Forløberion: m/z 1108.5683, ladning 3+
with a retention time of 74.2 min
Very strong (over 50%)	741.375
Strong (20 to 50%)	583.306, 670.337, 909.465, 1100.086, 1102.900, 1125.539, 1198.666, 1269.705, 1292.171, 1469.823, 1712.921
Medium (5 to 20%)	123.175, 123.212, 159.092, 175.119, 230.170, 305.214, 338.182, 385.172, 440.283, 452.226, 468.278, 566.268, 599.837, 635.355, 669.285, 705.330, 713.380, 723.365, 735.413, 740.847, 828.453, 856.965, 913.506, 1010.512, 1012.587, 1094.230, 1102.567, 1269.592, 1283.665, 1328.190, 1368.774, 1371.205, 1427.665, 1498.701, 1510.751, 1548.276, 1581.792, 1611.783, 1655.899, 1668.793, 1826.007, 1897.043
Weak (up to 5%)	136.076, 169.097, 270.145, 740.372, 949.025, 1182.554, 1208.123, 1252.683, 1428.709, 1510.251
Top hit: no peptide assigned
Measured neutral mass: 3322.683 Da

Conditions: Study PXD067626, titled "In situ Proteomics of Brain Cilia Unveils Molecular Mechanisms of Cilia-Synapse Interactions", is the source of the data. The sample was sourced from Mus musculus. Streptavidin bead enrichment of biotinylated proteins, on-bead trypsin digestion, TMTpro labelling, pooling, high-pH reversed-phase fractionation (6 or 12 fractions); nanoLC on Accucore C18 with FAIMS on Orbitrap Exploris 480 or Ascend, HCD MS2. Recorded for this sample: extract: streptavidin-enriched biotinylated proteins; fraction: fraction 10. Protease for the digest: trypsin. Frag. method: HCD.